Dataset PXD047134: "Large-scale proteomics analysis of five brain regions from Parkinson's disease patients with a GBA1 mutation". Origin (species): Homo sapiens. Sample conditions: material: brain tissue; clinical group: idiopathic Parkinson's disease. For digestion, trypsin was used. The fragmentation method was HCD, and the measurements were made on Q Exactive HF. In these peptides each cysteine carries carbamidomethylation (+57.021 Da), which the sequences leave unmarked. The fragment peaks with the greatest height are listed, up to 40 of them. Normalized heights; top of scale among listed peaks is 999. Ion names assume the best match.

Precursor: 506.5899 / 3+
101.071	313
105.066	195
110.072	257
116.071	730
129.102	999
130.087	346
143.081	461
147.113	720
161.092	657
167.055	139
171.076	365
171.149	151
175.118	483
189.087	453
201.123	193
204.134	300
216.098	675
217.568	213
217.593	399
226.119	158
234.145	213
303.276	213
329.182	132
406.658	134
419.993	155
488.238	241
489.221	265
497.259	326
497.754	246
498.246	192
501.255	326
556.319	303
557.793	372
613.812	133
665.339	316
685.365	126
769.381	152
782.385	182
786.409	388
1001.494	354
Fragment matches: 101.071 is imm Q, 110.072 is imm H, 129.102 is y1-H2O, 130.087 is y1-NH3, 147.113 is y1, 161.092 is a2, 171.076 is b2-H2O, 189.087 is b2, 329.182 is int(SQL), 501.255 is y9^2, 556.319 is y5, 557.793 is y10^2, 665.339 is y12^2, 685.365 is y6, 769.381 is y7-NH3, 786.409 is y7, 1001.494 is y9
Proposed sequence: STSQLSQTESGHKK (very high, 99%)
Molecular formula: C61H104N20O25
Calculated monoisotopic mass: 1516.7481 Da
Share of listed intensity explained: 51%
Bonds covered: 7 of 13
Residues whose order the peaks leave open: S1-T2, S3-Q4, S6-Q7, S10-K13